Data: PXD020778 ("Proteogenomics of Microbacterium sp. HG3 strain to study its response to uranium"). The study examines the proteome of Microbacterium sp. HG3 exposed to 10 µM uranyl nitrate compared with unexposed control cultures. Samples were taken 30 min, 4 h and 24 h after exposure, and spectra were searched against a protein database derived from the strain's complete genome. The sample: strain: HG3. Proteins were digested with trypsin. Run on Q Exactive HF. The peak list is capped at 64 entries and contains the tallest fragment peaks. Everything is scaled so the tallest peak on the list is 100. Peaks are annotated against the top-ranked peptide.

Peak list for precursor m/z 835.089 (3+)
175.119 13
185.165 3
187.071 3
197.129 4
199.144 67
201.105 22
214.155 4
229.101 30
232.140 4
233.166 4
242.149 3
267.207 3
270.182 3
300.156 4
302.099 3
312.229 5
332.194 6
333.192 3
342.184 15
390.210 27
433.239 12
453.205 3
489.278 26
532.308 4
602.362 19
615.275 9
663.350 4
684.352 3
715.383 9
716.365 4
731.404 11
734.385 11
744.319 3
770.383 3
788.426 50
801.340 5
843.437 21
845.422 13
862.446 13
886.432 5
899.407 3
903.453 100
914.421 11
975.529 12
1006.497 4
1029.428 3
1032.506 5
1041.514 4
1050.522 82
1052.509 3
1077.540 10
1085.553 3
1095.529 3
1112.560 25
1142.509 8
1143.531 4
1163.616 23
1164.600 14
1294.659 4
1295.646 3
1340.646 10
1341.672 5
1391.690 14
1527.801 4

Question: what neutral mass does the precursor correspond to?
With 1.00728 as the proton mass, (m/z − 1.00728) × 3 = 2502.245 Da.

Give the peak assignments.
y_1 +R (175.119), y_2 +G (232.140), y_3 +T (333.192), y_4 +G (390.210), y_5 +V (489.278), y_6 +I (602.362), y_7 +E (731.404), y_8 +G (788.426), y_9 +N[+0.9840] (903.453), y_10 +F (1050.522), y_11 +L (1163.616), y_12 +M (1294.659), y_13 +P (1391.690), b_2 +VV (199.144), b_3 +I (312.229), b_7 (684.352), b_10 +KDN (1041.514), b_11 +A (1112.560), b_13 +PM (1340.646), y_9-NH3 (886.432), y_10-H2O (1032.506), b_11-NH3 (1095.529), internal-GE (187.071), internal-PM-CO (201.105), internal-PM (229.101), internal-VIG (270.182), internal-IGE (300.156), internal-N[+0.9840]GE (302.099), internal-PML (342.184)

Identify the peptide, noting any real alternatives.
VVIGEGEKDNAPMLFN[+0.9840]GEIVGTGR - 0.99

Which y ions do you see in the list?
y1, y2, y3, y4, y5, y6, y7, y8, y9, y10, y11, y12 and y13.